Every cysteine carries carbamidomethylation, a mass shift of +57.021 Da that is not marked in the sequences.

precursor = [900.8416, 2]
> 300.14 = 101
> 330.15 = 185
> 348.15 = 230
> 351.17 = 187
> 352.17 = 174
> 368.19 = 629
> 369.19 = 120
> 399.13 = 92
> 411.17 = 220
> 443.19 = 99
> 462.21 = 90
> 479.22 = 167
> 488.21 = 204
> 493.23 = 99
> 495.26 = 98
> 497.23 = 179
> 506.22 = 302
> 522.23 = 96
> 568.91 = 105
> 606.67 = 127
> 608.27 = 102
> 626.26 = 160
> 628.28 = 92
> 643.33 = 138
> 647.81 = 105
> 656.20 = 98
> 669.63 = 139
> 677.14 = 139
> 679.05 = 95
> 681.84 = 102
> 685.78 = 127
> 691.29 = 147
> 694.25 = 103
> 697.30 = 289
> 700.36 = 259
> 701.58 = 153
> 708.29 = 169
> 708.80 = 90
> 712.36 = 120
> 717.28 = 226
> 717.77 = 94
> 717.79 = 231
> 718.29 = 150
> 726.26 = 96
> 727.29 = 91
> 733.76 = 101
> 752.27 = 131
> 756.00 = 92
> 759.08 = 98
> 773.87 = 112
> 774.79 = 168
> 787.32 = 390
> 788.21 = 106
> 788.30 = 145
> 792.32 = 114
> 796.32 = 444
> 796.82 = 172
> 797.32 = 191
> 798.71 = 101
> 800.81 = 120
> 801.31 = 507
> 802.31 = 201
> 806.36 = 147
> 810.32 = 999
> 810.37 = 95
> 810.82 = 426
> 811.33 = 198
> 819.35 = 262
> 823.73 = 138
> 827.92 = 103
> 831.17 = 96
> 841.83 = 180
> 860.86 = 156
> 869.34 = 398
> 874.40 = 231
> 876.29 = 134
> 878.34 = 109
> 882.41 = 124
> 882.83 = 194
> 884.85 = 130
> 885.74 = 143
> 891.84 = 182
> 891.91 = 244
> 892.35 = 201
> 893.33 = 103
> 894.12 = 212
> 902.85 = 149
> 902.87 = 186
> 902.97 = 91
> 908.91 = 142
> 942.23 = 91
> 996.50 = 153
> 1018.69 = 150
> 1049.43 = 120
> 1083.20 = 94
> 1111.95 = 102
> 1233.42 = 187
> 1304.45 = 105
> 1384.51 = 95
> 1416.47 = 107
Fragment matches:
  368.19 y2 +WY
  497.23 y3 +E
  626.26 y4 +E
  697.30 y5 +A
  348.15 b3 +EAM(ox)
  506.22 b5 +AS
  1304.45 b12
  608.27 y4-H2O
  330.15 b3-H2O
  488.21 b5-H2O
  1416.47 b13-NH3
  810.32 b14++ or a8
  891.91 precursor-H2O++
  369.19 y2 iso1
Best hit: EAM(ox)ASSNMHEAEEWY, 0.90; else EAMASSNM(ox)HEAEEWY, 0.10
Modified residues: oxidation on M3; Calculated mass: 1799.6767 Da; Error: -4.5 ppm; Intensity explained: 22%; Bond coverage: 6 of 14; Source protein: Glial fibrillary acidic protein (GFAP, P14136); Location: 243-257; Species: Homo sapiens; Order taken from the database: E1-M3, A4-S5, S6-E10, W14-Y15

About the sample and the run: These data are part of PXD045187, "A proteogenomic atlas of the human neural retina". The sample was taken from Homo sapiens. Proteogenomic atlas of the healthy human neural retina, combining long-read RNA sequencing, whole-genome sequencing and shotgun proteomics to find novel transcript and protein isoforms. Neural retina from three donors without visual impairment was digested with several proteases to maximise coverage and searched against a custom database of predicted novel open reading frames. Sample details: material: neural retina; clinical group: healthy (no visual impairment). Digestion of the proteins employed chymotrypsin. What were the spectra measured on? timsTOF Pro 2. Fragments were measured at unit resolution, so match them within 0.5 m/z.